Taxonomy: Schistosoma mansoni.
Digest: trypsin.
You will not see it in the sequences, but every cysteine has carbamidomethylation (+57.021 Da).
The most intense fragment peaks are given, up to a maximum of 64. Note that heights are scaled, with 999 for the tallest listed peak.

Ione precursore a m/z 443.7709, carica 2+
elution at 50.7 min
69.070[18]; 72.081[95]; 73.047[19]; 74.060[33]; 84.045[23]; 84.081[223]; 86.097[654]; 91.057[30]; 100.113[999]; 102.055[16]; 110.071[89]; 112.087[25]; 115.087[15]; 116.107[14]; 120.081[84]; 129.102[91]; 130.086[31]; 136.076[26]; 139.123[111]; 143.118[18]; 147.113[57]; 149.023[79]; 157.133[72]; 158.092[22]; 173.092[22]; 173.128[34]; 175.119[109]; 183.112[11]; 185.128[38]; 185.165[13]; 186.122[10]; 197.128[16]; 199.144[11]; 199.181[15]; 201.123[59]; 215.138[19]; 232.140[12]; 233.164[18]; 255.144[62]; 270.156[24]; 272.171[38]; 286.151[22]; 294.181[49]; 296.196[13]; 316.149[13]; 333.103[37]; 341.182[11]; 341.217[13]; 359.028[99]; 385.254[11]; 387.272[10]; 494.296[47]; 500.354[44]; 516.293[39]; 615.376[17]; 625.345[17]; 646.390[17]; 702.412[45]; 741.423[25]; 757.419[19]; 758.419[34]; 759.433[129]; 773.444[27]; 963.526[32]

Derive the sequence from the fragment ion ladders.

Precursor at m/z 443.7709 and 2+, hence neutral mass 885.527 Da.

In the y series, reading runs from the C-terminus and begins at water plus a proton (19.018):
y1 175.119: +156.101 = R
y3 387.272: +212.153 = a mass that would fit L/I + V
y4 500.354: +113.082 = L/I
y5 615.376: +115.022 = D
y6 702.412: +87.036 = S
y7 773.444: +71.032 = A
Subtracting the last y ion from MH+: 113.09 = L/I

Result: LASDL{212.153}R, incomplete where a mass is shown. Leu and Ile weigh the same, so both are written L.

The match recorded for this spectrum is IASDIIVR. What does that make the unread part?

212.153 = IV (calculated 212.152)
Whole peptide: calculated 885.528 Da, measured 885.527.

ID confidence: 0.99
Peak annotations:
y1 175.119
y3 387.272
y4 500.354
y5 615.376
y6 702.412
y7 773.444
b2 185.128
y1-NH3 158.092
a2 157.133
int(SDI) 316.149
Imm-V 72.081
Imm-L/I 86.097
Imm-R-NH3 112.087